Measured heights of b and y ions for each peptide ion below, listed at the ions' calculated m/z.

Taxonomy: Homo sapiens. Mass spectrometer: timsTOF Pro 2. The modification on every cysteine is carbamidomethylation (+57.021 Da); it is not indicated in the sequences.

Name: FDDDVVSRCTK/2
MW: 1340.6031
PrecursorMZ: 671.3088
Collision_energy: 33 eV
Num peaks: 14
263.103 97 b2
378.130 65 b3
408.191 48 y3
493.157 77 b4
592.225 47 b5
651.324 100 y5
691.293 15 b6
750.393 40 y6
849.461 80 y7
934.427 50 b8
964.488 80 y8
1079.515 34 y9
1194.542 57 y10
1195.505 17 b10

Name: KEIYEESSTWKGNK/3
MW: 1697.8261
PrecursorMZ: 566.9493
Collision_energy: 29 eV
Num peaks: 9
518.757 79 y9(2+)
632.352 72 y5
663.335 93 b5
664.810 99 y11(2+)
733.399 63 y6
785.873 93 y13(2+)
792.377 51 b6
907.463 77 y8
1036.506 100 y9

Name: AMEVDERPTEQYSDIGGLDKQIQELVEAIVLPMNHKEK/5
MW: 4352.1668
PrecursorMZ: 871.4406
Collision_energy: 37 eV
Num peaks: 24
332.127 83 b3
431.196 59 b4
548.303 50 y9(2+)
579.758 46 b10(2+)
604.845 65 y10(2+)
640.363 59 y11(2+)
643.788 100 b11(2+)
704.884 36 y12(2+)
725.319 67 b12(2+)
826.349 34 b14(2+)
831.367 48 b7
882.891 45 b15(2+)
883.445 43 y7
911.402 40 b16(2+)
996.053 61 y17(2+)
996.454 40 b18(2+)
996.530 63 y8
1029.467 22 b9
1095.598 12 y9
1158.510 12 b10
1286.568 43 b11
1295.207 15 y23(2+)
1473.214 43 b26(2+)
1651.690 41 b14

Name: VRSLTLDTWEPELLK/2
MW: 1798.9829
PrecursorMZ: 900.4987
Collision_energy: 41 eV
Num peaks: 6
599.376 100 y5
728.419 61 y6
785.452 14 b7
1201.621 34 b10
1544.821 13 y13
1653.885 15 b14

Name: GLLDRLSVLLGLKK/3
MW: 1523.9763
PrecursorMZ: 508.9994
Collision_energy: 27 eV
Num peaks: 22
275.208 16 y2
388.292 23 y3
399.224 2 b4
427.758 20 b8(2+)
445.313 43 y4
484.300 21 b9(2+)
555.325 12 b5
558.397 37 y5
563.887 6 y10(2+)
569.353 9 b11(2+)
621.401 25 y11(2+)
668.409 21 b6
671.481 41 y6
677.943 100 y12(2+)
755.441 48 b7
770.550 27 y7
854.509 54 b8
857.582 13 y8
967.594 32 b9
970.666 10 y9
1080.678 15 b10
1137.699 4 b11

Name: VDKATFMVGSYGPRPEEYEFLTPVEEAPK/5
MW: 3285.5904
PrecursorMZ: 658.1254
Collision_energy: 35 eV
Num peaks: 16
244.166 5 y2
385.208 67 y7(2+)
397.199 31 b7(2+)
444.245 40 y4
446.733 95 b8(2+)
573.288 45 y5
672.356 59 y6
769.409 100 y7
868.427 33 b16(2+)
870.457 59 y8
932.949 68 b17(2+)
983.541 17 y9
1014.480 40 b18(2+)
1079.001 48 b19(2+)
1130.609 30 y10
1152.536 59 b20(2+)